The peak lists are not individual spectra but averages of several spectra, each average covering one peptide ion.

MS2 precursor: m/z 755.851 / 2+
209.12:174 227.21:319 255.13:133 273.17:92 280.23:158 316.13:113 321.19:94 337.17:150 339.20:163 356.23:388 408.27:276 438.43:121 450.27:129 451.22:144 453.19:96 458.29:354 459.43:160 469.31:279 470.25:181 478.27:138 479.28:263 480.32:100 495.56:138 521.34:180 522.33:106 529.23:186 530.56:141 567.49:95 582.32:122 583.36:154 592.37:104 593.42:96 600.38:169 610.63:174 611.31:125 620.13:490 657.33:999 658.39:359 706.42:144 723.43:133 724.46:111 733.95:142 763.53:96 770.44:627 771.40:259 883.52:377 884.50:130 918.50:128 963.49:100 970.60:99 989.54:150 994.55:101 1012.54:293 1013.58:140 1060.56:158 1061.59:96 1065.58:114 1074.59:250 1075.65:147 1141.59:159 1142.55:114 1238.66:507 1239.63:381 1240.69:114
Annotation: 321.19 is y3 +AAC(cam) | 458.29 is y4 +H | 529.23 is y5 +A | 600.38 is y6 +A | 657.33 is y7 +G | 770.44 is y8 +I | 883.52 is y9 +L | 1012.54 is y10 +E | 1141.59 is y11 +E | 1238.66 is y12 +P | 620.13 is y12 2+ | 273.17 is b3 +GTN | 582.32 is y6-H2O | 994.55 is y10-H2O | 255.13 is b3-H2O | 611.31 is b6-NH3 | 723.43 is b7-H2O | 658.39 is y7 M+1 | 771.40 is y8 M+1 | 884.50 is y9 M+1 | 1013.58 is y10 M+1 | 1142.55 is y11 M+1 | 1239.63 is y12 M+1
Best hit: GTNPEELIGAAHAAC(cam) [almost certain]
Modified residues: carbamidomethylation on C15; Formula: C62H99N19O23S; Matched intensity: 50%; Bond coverage: 10 of 14; Protein: Peroxiredoxin OsmC (osmC, P0C0L2); Location: 45-59; Species: Escherichia coli; Stretches of unproven order: G1-N3, A13-C15

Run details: The sample originates from Escherichia coli. Tandem mass spectra were obtained by HCD. Expect fragment mass errors of up to 0.5 m/z.